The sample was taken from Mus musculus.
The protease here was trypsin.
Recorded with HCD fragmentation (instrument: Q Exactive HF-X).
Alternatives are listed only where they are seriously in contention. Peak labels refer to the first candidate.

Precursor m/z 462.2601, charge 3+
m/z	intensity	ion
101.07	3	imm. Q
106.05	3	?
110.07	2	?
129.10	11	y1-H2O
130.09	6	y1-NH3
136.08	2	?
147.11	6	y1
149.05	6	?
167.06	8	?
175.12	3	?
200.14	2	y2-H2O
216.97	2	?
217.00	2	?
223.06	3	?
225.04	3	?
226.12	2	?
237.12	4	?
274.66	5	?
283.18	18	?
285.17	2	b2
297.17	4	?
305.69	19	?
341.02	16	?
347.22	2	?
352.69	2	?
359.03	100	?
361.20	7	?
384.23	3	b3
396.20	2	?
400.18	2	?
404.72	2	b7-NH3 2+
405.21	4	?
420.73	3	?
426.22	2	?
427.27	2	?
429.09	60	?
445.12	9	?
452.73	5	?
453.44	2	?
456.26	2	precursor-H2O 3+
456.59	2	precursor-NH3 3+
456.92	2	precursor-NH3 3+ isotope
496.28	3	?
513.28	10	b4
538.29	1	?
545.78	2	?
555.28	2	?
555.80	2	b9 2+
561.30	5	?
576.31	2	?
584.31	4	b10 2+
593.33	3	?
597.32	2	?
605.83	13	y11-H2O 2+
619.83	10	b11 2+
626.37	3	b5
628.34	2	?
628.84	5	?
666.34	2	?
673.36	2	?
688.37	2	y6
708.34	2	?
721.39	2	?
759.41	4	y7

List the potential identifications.
RQVEIAQREGAK - 99%

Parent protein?
Argininosuccinate synthase (Ass1, P16460), residues 101 to 112.

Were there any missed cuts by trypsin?
Missed cleavage count: 2; located after R1 and R8.

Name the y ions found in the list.
y1, y6 and y7.